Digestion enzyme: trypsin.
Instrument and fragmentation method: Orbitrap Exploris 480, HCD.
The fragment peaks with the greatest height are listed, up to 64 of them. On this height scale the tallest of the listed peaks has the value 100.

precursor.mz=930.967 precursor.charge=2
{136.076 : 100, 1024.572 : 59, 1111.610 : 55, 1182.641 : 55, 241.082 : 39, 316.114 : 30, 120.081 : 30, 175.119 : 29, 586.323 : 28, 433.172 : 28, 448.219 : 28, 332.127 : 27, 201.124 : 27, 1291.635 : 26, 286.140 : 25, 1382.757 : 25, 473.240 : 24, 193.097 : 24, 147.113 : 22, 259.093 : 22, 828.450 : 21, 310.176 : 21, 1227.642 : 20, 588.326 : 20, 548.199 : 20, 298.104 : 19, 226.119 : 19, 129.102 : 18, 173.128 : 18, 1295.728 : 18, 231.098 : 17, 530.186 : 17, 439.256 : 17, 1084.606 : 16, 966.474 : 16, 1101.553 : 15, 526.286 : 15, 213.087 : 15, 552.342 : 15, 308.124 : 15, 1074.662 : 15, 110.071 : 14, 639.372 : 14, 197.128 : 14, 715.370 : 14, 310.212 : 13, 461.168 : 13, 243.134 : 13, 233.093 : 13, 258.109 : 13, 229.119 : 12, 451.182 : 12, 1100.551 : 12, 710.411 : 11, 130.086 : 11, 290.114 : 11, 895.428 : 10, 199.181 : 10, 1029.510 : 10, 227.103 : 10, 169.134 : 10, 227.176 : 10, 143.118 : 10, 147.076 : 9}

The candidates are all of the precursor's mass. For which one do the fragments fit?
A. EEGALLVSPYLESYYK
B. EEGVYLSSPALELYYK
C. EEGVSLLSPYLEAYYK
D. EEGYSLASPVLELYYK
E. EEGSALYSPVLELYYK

D (EEGYSLASPVLELYYK). The b and y ion matches total 5 for A, 8 for B, 5 for C, 13 for D and 10 for E.

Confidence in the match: 99%
Fragment ions:
- immonium Y, 136.076
- y8, 1024.572
- y9, 1111.610
- y10, 1182.641
- b2-H2O, 241.082
- b3, 316.114
- y4, 586.323
- int SL, 201.124
- y12, 1382.757
- y3, 473.240
- y1, 147.113
- b2, 259.093
- y6, 828.450
- y2, 310.176
- b5-H2O, 548.199
- b3-H2O, 298.104
- y1-H2O, 129.102
- int SL-CO, 173.128
- y11, 1295.728
- a2, 231.098
- int PVLE, 439.256
- int PVLEL, 552.342
- int GYS, 308.124
- int PV, 197.128
- y5, 715.370
- int PVL, 310.212
- b4-H2O, 461.168
- int LE, 243.134
- y1-NH3, 130.086
- int GYS-H2O, 290.114
- int PV-CO, 169.134